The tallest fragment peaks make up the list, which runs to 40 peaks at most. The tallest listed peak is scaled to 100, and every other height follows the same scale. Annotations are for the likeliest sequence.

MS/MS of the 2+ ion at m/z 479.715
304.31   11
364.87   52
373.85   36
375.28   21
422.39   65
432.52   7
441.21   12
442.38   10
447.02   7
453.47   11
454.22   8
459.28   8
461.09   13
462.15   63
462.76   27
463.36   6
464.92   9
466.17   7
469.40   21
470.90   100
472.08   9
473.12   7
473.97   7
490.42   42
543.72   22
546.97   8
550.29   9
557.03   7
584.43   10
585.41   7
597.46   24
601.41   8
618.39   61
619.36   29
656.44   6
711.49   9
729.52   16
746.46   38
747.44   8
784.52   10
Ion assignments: 304.31 y2 +ER | 375.28 y3 +A | 490.42 y4 +D | 618.39 y5 +Q | 746.46 y6 +Q | 373.85 y6 2+ | 422.39 y7 2+ +P | 469.40 b4 | 584.43 b5 +D | 784.52 b7 +AE | 601.41 y5-NH3 | 470.90 precursor-H2O 2+ | 619.36 y5 M+1 | 747.44 y6 M+1
Call: DPQQDAER
Probability correct: 99%
Mods: none; Chemical formula: C37H59N13O17; Share of listed intensity explained: 55%; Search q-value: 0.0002; Precursor neutral mass: 957.415 Da

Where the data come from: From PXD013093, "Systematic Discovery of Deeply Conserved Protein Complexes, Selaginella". The sample under study is from Selaginella moellendorffii. Recorded for this sample: run type: fraction series; material: green tissue; extract: native protein extract, size exclusion chromatography; fraction: SEC fraction 05. Digested with trypsin. The spectra were recorded on Orbitrap Fusion Lumos. MS2 resolution: low (0.5 m/z tolerance).